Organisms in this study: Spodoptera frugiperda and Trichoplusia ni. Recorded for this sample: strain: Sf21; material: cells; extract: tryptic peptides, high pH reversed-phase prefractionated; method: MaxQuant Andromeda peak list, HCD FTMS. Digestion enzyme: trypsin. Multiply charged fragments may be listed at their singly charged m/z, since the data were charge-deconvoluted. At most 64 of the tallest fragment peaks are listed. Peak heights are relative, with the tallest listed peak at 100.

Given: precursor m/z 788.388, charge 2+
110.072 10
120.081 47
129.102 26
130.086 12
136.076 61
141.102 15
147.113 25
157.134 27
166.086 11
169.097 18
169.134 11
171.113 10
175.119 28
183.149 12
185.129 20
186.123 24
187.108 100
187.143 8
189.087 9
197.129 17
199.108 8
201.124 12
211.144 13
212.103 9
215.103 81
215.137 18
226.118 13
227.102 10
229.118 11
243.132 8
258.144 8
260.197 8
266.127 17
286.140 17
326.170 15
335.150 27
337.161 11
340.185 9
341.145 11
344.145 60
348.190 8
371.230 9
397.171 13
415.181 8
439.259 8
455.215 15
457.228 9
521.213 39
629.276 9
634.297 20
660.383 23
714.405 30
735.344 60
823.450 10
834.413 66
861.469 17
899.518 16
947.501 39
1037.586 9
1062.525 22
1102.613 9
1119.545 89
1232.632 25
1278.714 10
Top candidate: DVELGDIVTIGEC(cam)R (99%)
Mods: carbamidomethylation on C13 | Molecular formula: C65H110N18O25S | Calculated monoisotopic mass: 1574.7610 Da | Matched intensity: 56% | Bonds covered: 11 of 13 | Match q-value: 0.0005 | Measured neutral mass: 1574.761 Da
Marked peaks:
m/z 171.113: int. LG
m/z 175.119: y1
m/z 187.108: a2
m/z 187.143: int. TI-CO
m/z 197.129: int. TI-H2O
m/z 201.124: int. VT
m/z 215.103: b2
m/z 215.137: int. TI
m/z 229.118: int. VE
m/z 243.132: int. EL
m/z 286.140: int. LGD
m/z 335.150: y2
m/z 344.145: b3
m/z 371.230: int. VTIG
m/z 415.181: int. ELGD
m/z 457.228: b4
m/z 521.213: y4
m/z 629.276: b6
m/z 634.297: y5
m/z 735.344: y6
m/z 834.413: y7
m/z 947.501: y8
m/z 1062.525: y9
m/z 1119.545: y10
m/z 1232.632: y11